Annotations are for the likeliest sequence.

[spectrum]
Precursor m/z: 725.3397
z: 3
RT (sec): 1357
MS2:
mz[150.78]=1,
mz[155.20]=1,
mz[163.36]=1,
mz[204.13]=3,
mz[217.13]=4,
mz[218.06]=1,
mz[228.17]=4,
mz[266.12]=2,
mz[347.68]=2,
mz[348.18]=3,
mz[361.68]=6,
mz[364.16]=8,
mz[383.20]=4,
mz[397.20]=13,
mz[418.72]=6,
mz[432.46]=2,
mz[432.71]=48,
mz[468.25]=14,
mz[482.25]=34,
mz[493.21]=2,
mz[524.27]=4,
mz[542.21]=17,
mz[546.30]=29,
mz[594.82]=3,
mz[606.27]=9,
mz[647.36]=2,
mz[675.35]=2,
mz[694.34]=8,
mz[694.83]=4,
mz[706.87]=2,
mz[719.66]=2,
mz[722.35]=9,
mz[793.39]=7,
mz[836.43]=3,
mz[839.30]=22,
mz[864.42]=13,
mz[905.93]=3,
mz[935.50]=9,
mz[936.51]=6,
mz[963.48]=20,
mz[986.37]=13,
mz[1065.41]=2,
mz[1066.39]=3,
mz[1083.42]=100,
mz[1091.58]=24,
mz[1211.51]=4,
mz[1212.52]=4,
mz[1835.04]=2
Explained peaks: y2+ = 204.13, internal VK = 228.17, b2+ = 266.12, b5++ = 361.68, y3+ = 364.16, b6++ = 397.20, b7++ = 432.71, b8++ = 482.25, y4+ = 493.21, y9++ = 542.21, b9++ = 546.30, b10++ = 594.82, y10++ = 606.27, precursor-NH3+++ = 719.66, b5+ = 722.35, b6+ = 793.39, a7+ = 836.43, y7+ = 839.30, b7+ = 864.42, b15++ = 905.93, a8+ = 935.50, b8+ = 963.48, y8+ = 986.37, y9-H2O+ = 1065.41, y9-NH3+ = 1066.39, y9+ = 1083.42, b9+ = 1091.58, y10+ = 1211.51
Possible sequences:
- HQRYHAAVKPFGC(cam)EEC(cam)GK (0.99)
Mods: carbamidomethylation on C13 and carbamidomethylation on C16
Formula: C93H140N30O27S2
Calculated mass: 2172.9946 Da
Mass error: +1.2 ppm
Intensity explained: 85%
Backbone bonds with an ion: 11 of 17
From protein: Zinc finger protein 316 (ZNF316, A6NFI3)
Organism: Homo sapiens
Neutral mass: 2172.997 Da
Order not shown by the fragments: H1-Q2, R3-H5, G12-E14, G17-K18

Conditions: The sample was taken from Homo sapiens. Sample conditions: strain: U2OS; treatment: hydroxyurea; time: 2 h; extract: His10-SUMO-2 conjugate purification (denaturing). Proteins were subjected to digestion with trypsin. Fragment ions were generated by HCD.